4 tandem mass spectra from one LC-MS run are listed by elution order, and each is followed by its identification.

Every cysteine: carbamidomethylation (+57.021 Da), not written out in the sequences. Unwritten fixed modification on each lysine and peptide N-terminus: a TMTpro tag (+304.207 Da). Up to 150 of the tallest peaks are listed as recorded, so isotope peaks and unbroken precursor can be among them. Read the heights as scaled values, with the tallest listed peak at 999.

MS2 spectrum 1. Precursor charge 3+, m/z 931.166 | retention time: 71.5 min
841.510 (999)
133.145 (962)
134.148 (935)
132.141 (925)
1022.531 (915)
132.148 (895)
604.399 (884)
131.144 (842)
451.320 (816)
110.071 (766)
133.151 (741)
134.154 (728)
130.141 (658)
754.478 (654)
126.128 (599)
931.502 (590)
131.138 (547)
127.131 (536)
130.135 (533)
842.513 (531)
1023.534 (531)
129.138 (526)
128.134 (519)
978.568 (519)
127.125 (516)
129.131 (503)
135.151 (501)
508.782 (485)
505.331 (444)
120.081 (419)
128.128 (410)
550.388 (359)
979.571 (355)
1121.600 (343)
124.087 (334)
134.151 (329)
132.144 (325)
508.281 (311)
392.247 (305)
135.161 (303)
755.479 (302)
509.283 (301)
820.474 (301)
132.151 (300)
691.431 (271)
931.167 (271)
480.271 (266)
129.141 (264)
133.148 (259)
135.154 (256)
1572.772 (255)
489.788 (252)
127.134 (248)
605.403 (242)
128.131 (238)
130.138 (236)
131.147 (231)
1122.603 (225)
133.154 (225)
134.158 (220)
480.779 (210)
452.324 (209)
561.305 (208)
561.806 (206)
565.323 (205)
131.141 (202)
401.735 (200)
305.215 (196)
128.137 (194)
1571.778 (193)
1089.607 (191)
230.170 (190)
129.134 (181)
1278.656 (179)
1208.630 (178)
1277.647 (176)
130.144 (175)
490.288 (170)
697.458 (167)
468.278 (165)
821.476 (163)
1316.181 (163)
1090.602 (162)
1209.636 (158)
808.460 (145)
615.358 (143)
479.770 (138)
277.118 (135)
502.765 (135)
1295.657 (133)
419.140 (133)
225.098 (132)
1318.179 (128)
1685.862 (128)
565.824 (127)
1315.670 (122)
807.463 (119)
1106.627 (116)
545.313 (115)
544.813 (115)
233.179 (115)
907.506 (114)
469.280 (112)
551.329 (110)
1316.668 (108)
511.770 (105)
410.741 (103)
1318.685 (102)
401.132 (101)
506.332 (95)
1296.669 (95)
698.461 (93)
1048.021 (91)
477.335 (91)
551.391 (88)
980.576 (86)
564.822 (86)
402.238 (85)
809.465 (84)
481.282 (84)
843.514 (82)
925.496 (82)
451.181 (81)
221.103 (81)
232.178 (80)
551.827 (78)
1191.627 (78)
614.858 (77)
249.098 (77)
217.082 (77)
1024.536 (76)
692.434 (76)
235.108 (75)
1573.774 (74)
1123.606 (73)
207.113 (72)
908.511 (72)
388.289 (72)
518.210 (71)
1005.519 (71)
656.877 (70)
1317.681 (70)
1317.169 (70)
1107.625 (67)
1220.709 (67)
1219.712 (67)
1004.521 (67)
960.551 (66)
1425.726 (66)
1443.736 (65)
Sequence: SIVSESDVSSFEIQHSGFVK selected as M+1, good
Modifications: only the fixed ones
Intensity explained: 81%
Taxon: Homo sapiens
Matched peaks: [(451.320, "y1"), (550.388, "y2"), (697.458, "y3"), (754.478, "y4"), (841.510, "y5"), (978.568, "y6"), (489.788, "y6^2"), (1106.627, "y7"), (1219.712, "y8"), (392.247, "b1"), (505.331, "b2"), (604.399, "b3"), (691.431, "b4"), (820.474, "b5"), (907.506, "b6"), (1022.531, "b7"), (1121.600, "b8"), (1208.630, "b9"), (1295.657, "b10"), (1571.778, "b12"), (960.551, "y6-H2O"), (1089.607, "y7-NH3"), (544.813, "y7-H2O^2"), (1004.521, "b7-H2O"), (1277.647, "b10-H2O"), (477.335, "a2"), (207.113, "internal SF-CO"), (217.082, "internal SE"), (225.098, "internal HS"), (235.108, "internal SF"), (277.118, "internal FE"), (419.140, "internal SESD"), (451.181, "internal SSFE"), (110.071, "immonium H"), (120.081, "immonium F"), (305.215, "intact tag"), (126.128, "reporter ion"), (127.125, "reporter ion"), (127.131, "reporter ion"), (127.134, "reporter ion"), (128.128, "reporter ion"), (128.131, "reporter ion"), (128.134, "reporter ion"), (128.137, "reporter ion"), (129.131, "reporter ion"), (129.134, "reporter ion"), (129.138, "reporter ion"), (129.141, "reporter ion"), (130.135, "reporter ion"), (130.138, "reporter ion"), (130.141, "reporter ion"), (130.144, "reporter ion"), (131.138, "reporter ion"), (131.141, "reporter ion"), (131.144, "reporter ion"), (131.147, "reporter ion"), (132.141, "reporter ion"), (132.144, "reporter ion"), (132.148, "reporter ion"), (132.151, "reporter ion"), (133.145, "reporter ion"), (133.148, "reporter ion"), (133.151, "reporter ion"), (133.154, "reporter ion"), (134.148, "reporter ion"), (134.151, "reporter ion"), (134.154, "reporter ion"), (134.158, "reporter ion"), (135.151, "reporter ion"), (135.154, "reporter ion"), (135.161, "reporter ion"), (452.324, "y1 13C"), (490.288, "y6^2 13C"), (506.332, "b2 13C"), (545.313, "y7-H2O^2 13C"), (551.391, "y2 13C"), (605.403, "b3 13C"), (692.434, "b4 13C"), (698.461, "y3 13C"), (755.479, "y4 13C"), (821.476, "b5 13C"), (842.513, "y5 13C"), (843.514, "y5 13C2"), (908.511, "b6 13C"), (979.571, "y6 13C"), (980.576, "y6 13C2"), (1005.519, "b7-H2O 13C"), (1023.534, "b7 13C"), (1024.536, "b7 13C2"), (1090.602, "y7-NH3 13C"), (1107.625, "y7 13C"), (1122.603, "b8 13C"), (1123.606, "b8 13C2"), (1209.636, "b9 13C"), (1220.709, "y8 13C"), (1278.656, "b10-H2O 13C"), (1296.669, "b10 13C"), (1572.772, "b12 13C"), (1573.774, "b12 13C2")]

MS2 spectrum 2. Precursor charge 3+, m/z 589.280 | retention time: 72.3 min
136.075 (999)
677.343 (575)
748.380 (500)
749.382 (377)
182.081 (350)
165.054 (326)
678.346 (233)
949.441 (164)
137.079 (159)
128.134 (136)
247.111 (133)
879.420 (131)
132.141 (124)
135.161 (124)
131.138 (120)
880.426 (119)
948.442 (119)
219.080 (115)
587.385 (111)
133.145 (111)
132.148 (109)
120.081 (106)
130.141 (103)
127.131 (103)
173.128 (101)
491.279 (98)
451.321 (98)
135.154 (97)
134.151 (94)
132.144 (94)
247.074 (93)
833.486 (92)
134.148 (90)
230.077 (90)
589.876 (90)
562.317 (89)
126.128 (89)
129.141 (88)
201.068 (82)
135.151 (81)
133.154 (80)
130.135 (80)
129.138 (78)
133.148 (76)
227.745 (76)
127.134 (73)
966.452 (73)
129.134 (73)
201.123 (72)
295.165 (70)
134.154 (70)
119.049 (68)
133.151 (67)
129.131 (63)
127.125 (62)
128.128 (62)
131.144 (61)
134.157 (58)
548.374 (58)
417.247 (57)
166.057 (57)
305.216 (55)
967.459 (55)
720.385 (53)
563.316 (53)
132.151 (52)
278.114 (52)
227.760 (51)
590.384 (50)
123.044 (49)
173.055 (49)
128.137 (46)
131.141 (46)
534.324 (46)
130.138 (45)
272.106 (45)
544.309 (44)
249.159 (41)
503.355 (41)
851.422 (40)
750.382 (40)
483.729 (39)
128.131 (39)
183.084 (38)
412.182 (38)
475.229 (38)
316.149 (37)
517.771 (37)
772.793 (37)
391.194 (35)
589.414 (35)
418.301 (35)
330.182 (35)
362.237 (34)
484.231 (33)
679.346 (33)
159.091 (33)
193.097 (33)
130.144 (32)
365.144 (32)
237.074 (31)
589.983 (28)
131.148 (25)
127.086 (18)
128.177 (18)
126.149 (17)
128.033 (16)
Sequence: GEADAMSLDGGYLY, firm
Modifications: only the fixed ones
Intensity explained: 76%
Taxon: Bos taurus
Matched peaks: [(182.081, "y1"), (295.165, "y2"), (362.237, "b1"), (491.279, "b2"), (562.317, "b3"), (677.343, "b4"), (748.380, "b5"), (879.420, "b6"), (966.452, "b7"), (544.309, "b3-H2O"), (948.442, "b7-H2O"), (534.324, "a3"), (720.385, "a5"), (851.422, "a6"), (173.055, "internal DG"), (173.128, "internal SL-CO"), (201.068, "internal MS-H2O"), (201.123, "internal SL"), (219.080, "internal MS"), (230.077, "internal DGG"), (278.114, "internal GGY"), (316.149, "internal SLD"), (136.075, "immonium Y"), (305.216, "intact tag"), (126.128, "reporter ion"), (127.125, "reporter ion"), (127.131, "reporter ion"), (127.134, "reporter ion"), (128.128, "reporter ion"), (128.131, "reporter ion"), (128.134, "reporter ion"), (128.137, "reporter ion"), (129.131, "reporter ion"), (129.134, "reporter ion"), (129.138, "reporter ion"), (129.141, "reporter ion"), (130.135, "reporter ion"), (130.138, "reporter ion"), (130.141, "reporter ion"), (130.144, "reporter ion"), (131.138, "reporter ion"), (131.141, "reporter ion"), (131.144, "reporter ion"), (131.148, "reporter ion"), (132.141, "reporter ion"), (132.144, "reporter ion"), (132.148, "reporter ion"), (132.151, "reporter ion"), (133.145, "reporter ion"), (133.148, "reporter ion"), (133.151, "reporter ion"), (133.154, "reporter ion"), (134.148, "reporter ion"), (134.151, "reporter ion"), (134.154, "reporter ion"), (134.157, "reporter ion"), (135.151, "reporter ion"), (135.154, "reporter ion"), (135.161, "reporter ion"), (137.079, "immonium Y 13C"), (183.084, "y1 13C"), (563.316, "b3 13C"), (678.346, "b4 13C"), (679.346, "b4 13C2"), (749.382, "b5 13C"), (750.382, "b5 13C2"), (880.426, "b6 13C"), (967.459, "b7 13C")]

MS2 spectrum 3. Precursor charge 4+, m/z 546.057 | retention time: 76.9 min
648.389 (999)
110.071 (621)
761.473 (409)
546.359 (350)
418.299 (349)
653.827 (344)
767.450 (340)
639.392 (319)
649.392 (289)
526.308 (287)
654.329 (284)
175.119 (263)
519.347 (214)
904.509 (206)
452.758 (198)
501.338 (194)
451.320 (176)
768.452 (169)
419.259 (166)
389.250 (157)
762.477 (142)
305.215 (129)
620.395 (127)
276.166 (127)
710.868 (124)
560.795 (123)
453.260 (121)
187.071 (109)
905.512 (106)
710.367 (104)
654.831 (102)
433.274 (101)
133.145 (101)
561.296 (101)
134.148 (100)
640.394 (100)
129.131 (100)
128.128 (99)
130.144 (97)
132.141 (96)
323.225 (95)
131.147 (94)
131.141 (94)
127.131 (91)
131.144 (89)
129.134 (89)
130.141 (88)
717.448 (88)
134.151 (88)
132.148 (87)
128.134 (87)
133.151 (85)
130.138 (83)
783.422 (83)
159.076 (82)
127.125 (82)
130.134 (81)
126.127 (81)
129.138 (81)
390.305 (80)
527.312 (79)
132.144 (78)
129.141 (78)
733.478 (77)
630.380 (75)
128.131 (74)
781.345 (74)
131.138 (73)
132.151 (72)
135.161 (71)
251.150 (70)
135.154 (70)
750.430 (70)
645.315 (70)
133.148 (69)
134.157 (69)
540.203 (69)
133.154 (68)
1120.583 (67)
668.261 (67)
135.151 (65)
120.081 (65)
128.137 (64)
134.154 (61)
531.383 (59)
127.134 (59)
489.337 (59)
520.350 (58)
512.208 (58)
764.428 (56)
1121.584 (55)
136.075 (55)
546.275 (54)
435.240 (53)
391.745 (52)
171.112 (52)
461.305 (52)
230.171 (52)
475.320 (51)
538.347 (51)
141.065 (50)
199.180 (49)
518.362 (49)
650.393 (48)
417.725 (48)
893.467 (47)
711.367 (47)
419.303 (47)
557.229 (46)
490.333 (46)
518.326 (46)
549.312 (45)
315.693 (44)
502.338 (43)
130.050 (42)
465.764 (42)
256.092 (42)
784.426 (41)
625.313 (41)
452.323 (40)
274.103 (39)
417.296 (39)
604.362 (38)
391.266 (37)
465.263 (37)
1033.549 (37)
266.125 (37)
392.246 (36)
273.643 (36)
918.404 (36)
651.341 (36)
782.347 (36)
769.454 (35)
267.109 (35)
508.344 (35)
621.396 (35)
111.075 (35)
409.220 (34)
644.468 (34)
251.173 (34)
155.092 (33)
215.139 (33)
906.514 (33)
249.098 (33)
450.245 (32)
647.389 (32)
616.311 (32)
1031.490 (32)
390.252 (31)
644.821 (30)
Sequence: LTELLGESEHQLHLTR selected as M+1, firm
Modifications: only the fixed ones
Intensity explained: 78%
Taxon: Homo sapiens
Matched peaks: [(175.119, "y1"), (276.166, "y2"), (389.250, "y3"), (526.308, "y4"), (639.392, "y5"), (767.450, "y6"), (904.509, "y7"), (452.758, "y7^2"), (1033.549, "y8"), (1120.583, "y9"), (560.795, "y9^2"), (625.313, "y10^2"), (653.827, "y11^2"), (710.367, "y12^2"), (418.299, "b1"), (519.347, "b2"), (648.389, "b3"), (761.473, "b4"), (750.430, "y6-NH3"), (616.311, "y10-H2O^2"), (644.821, "y11-H2O^2"), (645.315, "y11-NH3^2"), (501.338, "b2-H2O"), (630.380, "b3-H2O"), (390.305, "a1"), (620.395, "a3"), (733.478, "a4"), (159.076, "internal GE-CO"), (171.112, "internal LG"), (187.071, "internal GE"), (215.139, "internal LT"), (249.098, "internal EH-H2O"), (251.150, "internal LH"), (256.092, "internal GES-H2O"), (266.125, "internal HQ"), (267.109, "internal EH"), (274.103, "internal GES"), (110.071, "immonium H"), (305.215, "intact tag"), (126.127, "reporter ion"), (127.125, "reporter ion"), (127.131, "reporter ion"), (127.134, "reporter ion"), (128.128, "reporter ion"), (128.131, "reporter ion"), (128.134, "reporter ion"), (128.137, "reporter ion"), (129.131, "reporter ion"), (129.134, "reporter ion"), (129.138, "reporter ion"), (129.141, "reporter ion"), (130.134, "reporter ion"), (130.138, "reporter ion"), (130.141, "reporter ion"), (130.144, "reporter ion"), (131.138, "reporter ion"), (131.141, "reporter ion"), (131.144, "reporter ion"), (131.147, "reporter ion"), (132.141, "reporter ion"), (132.144, "reporter ion"), (132.148, "reporter ion"), (132.151, "reporter ion"), (133.145, "reporter ion"), (133.148, "reporter ion"), (133.151, "reporter ion"), (133.154, "reporter ion"), (134.148, "reporter ion"), (134.151, "reporter ion"), (134.154, "reporter ion"), (134.157, "reporter ion"), (135.151, "reporter ion"), (135.154, "reporter ion"), (135.161, "reporter ion"), (111.075, "immonium H 13C"), (390.252, "y3 13C"), (419.303, "b1 13C"), (453.260, "y7^2 13C"), (502.338, "b2-H2O 13C"), (520.350, "b2 13C"), (527.312, "y4 13C"), (561.296, "y9^2 13C"), (621.396, "a3 13C"), (640.394, "y5 13C"), (649.392, "b3 13C"), (650.393, "b3 13C2"), (654.329, "y11^2 13C"), (654.831, "y11^2 13C2"), (710.868, "y12^2 13C"), (711.367, "y12^2 13C2"), (762.477, "b4 13C"), (768.452, "y6 13C"), (769.454, "y6 13C2"), (905.512, "y7 13C"), (906.514, "y7 13C2"), (1121.584, "y9 13C")]

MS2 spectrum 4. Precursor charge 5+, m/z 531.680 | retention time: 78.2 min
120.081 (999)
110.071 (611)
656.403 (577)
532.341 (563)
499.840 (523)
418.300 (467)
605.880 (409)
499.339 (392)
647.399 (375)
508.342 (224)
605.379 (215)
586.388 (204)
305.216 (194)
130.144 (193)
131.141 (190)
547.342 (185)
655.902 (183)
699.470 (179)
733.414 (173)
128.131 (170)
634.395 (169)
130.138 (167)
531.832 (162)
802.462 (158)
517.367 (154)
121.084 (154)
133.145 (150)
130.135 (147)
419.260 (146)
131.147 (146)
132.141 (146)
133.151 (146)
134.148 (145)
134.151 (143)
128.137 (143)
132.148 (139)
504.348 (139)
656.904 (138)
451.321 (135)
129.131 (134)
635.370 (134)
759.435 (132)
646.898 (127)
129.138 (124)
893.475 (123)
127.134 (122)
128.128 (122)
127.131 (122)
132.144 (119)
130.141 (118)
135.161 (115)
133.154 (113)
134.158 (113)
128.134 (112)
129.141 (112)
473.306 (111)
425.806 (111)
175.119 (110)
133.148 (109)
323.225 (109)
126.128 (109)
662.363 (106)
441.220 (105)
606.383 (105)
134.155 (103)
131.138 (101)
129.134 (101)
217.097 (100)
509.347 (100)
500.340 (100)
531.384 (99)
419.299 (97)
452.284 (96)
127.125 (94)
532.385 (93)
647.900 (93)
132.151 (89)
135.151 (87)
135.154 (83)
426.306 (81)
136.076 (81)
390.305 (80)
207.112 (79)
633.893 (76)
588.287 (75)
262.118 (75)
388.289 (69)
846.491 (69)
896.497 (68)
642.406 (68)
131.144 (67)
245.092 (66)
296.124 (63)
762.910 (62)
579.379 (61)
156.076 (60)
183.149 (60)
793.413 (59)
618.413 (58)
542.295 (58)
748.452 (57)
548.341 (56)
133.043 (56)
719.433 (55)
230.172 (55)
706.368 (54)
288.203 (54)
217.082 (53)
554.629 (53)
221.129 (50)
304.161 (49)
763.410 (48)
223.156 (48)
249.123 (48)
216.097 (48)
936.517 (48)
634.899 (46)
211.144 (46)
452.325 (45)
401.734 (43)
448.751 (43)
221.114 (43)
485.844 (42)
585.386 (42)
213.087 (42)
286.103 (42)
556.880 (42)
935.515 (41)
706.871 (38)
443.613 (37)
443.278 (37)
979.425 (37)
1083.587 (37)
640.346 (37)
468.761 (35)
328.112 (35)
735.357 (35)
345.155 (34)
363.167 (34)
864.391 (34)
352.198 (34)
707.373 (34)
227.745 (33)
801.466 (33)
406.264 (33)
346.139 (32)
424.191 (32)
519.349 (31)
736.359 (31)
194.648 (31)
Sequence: LEMDAQHIKDEFFHER selected as M+1, firm
Modifications: only the fixed ones
Intensity explained: 46%
Taxon: Homo sapiens
Matched peaks: [(175.119, "y1"), (304.161, "y2"), (441.220, "y3"), (221.114, "y3^2"), (588.287, "y4"), (735.357, "y5"), (864.391, "y6"), (979.425, "y7"), (706.368, "y8^2"), (762.910, "y9^2"), (554.629, "y10^3"), (418.300, "b1"), (547.342, "b2"), (793.413, "b4"), (640.346, "b11^3"), (424.191, "y3-NH3"), (390.305, "a1"), (519.349, "a2"), (110.071, "immonium H"), (120.081, "immonium F"), (305.216, "intact tag"), (126.128, "reporter ion"), (127.125, "reporter ion"), (127.131, "reporter ion"), (127.134, "reporter ion"), (128.128, "reporter ion"), (128.131, "reporter ion"), (128.134, "reporter ion"), (128.137, "reporter ion"), (129.131, "reporter ion"), (129.134, "reporter ion"), (129.138, "reporter ion"), (129.141, "reporter ion"), (130.135, "reporter ion"), (130.138, "reporter ion"), (130.141, "reporter ion"), (130.144, "reporter ion"), (131.138, "reporter ion"), (131.141, "reporter ion"), (131.144, "reporter ion"), (131.147, "reporter ion"), (132.141, "reporter ion"), (132.144, "reporter ion"), (132.148, "reporter ion"), (132.151, "reporter ion"), (133.145, "reporter ion"), (133.148, "reporter ion"), (133.151, "reporter ion"), (133.154, "reporter ion"), (134.148, "reporter ion"), (134.151, "reporter ion"), (134.155, "reporter ion"), (134.158, "reporter ion"), (135.151, "reporter ion"), (135.154, "reporter ion"), (135.161, "reporter ion"), (121.084, "immonium F 13C"), (548.341, "b2 13C"), (706.871, "y8^2 13C"), (707.373, "y8^2 13C2"), (736.359, "y5 13C"), (763.410, "y9^2 13C")]

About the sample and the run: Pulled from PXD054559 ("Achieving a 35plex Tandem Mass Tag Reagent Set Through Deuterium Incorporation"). Sample organism: Homo sapiens. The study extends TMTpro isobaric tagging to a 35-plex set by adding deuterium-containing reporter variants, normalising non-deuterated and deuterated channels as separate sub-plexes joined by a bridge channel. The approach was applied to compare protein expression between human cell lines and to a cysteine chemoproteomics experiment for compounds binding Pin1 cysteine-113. Recorded for this sample: material: cells. Proteolysis was carried out with trypsin. Fragmentation technique: HCD.